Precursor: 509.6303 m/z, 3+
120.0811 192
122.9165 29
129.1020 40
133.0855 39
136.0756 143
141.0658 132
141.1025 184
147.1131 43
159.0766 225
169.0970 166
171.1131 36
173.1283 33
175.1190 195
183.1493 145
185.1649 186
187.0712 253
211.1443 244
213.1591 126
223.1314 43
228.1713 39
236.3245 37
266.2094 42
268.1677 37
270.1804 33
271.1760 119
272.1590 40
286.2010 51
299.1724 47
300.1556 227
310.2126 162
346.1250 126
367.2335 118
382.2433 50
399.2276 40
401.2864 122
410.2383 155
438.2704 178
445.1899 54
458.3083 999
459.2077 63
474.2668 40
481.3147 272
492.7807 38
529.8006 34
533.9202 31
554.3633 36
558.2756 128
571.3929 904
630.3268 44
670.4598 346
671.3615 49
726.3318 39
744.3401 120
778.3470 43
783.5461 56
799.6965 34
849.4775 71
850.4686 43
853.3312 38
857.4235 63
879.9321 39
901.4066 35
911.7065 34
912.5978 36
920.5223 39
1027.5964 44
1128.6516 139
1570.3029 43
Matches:
#1 GELVTDEIVIGLIR, 0.99
Modified residues: none; Chemical formula: C68H119N17O22; Calculated mass: 1525.8716 Da; Mass error: -1.6 ppm; Protein match: Adenylate kinase (adk, A1B049); Location: 58-71; Species: Paracoccus denitrificans; Observed mass: 1525.869 Da; Residues whose order the peaks leave open: G1-E2, T5-E7
Peaks accounted for: 159.0766 a2; 171.1131 IG internal; 175.1190 y1; 185.1649 LV-CO internal; 187.0712 b2; 213.1591 LV internal; 270.1804 VIG internal; 271.1760 y2-NH3; 272.1590 a3; 286.2010 y5²⁺; 300.1556 b3; 346.1250 TDE internal; 399.2276 b4; 401.2864 y3; 445.1899 VTDE internal; 458.3083 y4; 459.2077 TDEI internal; 554.3633 y5-NH3; 571.3929 y5; 670.4598 y6; 726.3318 b7-H2O; 744.3401 b7; 783.5461 y7; 857.4235 b8; 1128.6516 y10

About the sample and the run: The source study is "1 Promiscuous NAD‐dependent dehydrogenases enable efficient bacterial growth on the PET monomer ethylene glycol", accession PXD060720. The sample was taken from Paracoccus denitrificans SD1. The enzyme used for digestion was trypsin. The instrument in this experiment was Orbitrap Exploris 480; ions were fragmented by HCD.